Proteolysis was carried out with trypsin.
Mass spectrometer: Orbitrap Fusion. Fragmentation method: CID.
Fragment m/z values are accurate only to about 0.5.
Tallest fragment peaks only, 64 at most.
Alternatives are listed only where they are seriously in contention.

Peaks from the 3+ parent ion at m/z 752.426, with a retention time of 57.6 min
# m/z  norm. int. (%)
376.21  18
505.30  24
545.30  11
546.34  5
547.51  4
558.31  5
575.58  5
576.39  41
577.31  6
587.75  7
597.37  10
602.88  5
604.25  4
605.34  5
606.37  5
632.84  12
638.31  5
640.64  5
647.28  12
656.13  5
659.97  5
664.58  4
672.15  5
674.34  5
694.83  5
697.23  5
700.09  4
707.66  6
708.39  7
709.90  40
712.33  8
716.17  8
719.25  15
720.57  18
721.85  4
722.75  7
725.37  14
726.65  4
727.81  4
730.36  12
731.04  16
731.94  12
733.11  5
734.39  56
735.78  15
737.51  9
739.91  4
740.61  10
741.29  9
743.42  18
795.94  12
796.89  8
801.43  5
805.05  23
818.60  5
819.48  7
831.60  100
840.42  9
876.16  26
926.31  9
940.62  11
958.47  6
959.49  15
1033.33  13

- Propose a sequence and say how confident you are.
  (+229.16)-EPAK(+42.01)TQPAVATAATAAEK(+229.16), 99%

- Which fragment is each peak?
  y1 = 376.21, y2 = 505.30, y3-H2O = 558.31, y3 = 576.39, y3 iso1 = 577.31, b9++ = 597.37, b10++ = 632.84, y4 = 647.28, b4 = 697.23, b12-H2O++ = 709.90, b12++ = 719.25, y13-H2O++ = 720.57, y5-H2O = 730.36, b14-H2O++ = 795.94, y6-H2O = 801.43, b14++ = 805.05, y6 = 819.48, b15-H2O++ = 831.60, b15++ = 840.42, b16++ = 876.16, b6 = 926.31, b17++ = 940.62

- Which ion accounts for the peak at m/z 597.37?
  The ion observed at m/z 597.37 is b9++. It represents the first 9 residues (EPAKTQPAV), charge 2+.

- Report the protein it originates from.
  Methyl-CpG-binding protein 2 (MECP2, P51608), residues 432 to 449.

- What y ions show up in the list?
  y1, y2, y3, y4 and y6.

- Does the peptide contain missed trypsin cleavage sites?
  None were missed.